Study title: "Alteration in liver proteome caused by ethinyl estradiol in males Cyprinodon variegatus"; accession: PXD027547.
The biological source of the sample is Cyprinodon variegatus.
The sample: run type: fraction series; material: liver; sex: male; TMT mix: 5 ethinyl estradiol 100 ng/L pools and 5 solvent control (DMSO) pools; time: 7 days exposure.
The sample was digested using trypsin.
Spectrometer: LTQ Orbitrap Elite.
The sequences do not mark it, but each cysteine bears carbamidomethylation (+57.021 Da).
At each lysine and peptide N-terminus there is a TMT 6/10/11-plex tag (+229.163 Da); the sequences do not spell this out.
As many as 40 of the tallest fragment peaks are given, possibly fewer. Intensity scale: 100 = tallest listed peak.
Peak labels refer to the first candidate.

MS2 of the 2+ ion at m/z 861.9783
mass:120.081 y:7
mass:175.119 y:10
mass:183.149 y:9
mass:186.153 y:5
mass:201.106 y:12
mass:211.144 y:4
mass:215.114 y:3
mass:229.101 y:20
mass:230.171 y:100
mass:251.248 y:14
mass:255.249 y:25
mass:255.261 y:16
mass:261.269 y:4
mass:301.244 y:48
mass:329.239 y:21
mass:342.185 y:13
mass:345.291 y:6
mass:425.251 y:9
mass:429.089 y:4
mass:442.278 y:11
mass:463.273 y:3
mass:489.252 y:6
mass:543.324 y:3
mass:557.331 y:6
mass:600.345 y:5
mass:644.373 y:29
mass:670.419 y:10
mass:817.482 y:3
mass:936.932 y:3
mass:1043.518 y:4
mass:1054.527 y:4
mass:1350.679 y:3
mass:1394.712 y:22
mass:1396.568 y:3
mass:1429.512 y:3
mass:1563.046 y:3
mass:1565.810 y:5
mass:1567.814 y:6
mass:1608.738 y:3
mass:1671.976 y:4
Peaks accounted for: 175.12 = y1 +R, 442.28 = y4 +PIG, 543.32 = y5 +T, 644.37 = y6 +T, 1394.71 = y12, 329.24 = b1 +V, 557.33 = b3 +PM, 670.42 = b4 +L, 817.48 = b5 +F, 215.11 = y2-NH3, 425.25 = y4-NH3, 301.24 = a1, 342.19 = internal PML, 489.25 = internal PMLF, 120.08 = imm F, 230.17 = whole tag
Suggested sequence: VPMLFFDTTPIGR [99%]
Modified residues: only the fixed ones; Monoisotopic mass: 1721.9378 Da; Explained intensity: 64%; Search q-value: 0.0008